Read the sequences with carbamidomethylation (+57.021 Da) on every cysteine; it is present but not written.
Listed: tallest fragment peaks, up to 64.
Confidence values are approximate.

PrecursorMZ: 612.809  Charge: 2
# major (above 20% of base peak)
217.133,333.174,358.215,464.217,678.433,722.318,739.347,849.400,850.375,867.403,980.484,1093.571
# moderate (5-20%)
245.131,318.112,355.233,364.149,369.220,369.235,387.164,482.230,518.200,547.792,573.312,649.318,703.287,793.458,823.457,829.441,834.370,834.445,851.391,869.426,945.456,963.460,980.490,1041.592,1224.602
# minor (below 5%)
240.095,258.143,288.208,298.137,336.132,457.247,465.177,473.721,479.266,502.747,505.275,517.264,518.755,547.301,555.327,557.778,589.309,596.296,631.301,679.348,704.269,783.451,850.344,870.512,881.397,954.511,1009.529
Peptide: MLLQQFMGEK, probability 99%
PTMs: none | Matched intensity: 67% | Cleavages seen: 6 of 9 | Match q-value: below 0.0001 | Source protein: Flagellar motor switch protein FliM (fliM, B8GXB5) | Location: 269-278 | Species: Caulobacter vibrioides | Neutral mass: 1223.603 Da | Order not fixed by the main ion series: Q5-F6, G8-K10
Ion assignments: a2 (217.133) | b2 (245.131) | y2-H2O (258.143) | internal MGE (318.112) | y3 (333.174) | internal LLQ (355.233) | b3 (358.215) | y4 (464.217) | internal FMGE (465.177) | y8-NH3^2 (482.230) | y6-NH3 (722.318) | y6 (739.347) | y7-H2O (849.400) | y7-NH3 (850.375) | y7 (867.403) | y8-NH3 (963.460) | y8 (980.484) | y9 (1093.571) | p (1224.602)

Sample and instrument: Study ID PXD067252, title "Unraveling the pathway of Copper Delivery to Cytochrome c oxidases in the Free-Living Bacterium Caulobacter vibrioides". The biological material was derived from Caulobacter vibrioides NA1000. Sample conditions: strain: NA1000; material: whole cells. Proteins were proteolysed with trypsin. Mass spectrometer used: timsTOF Pro.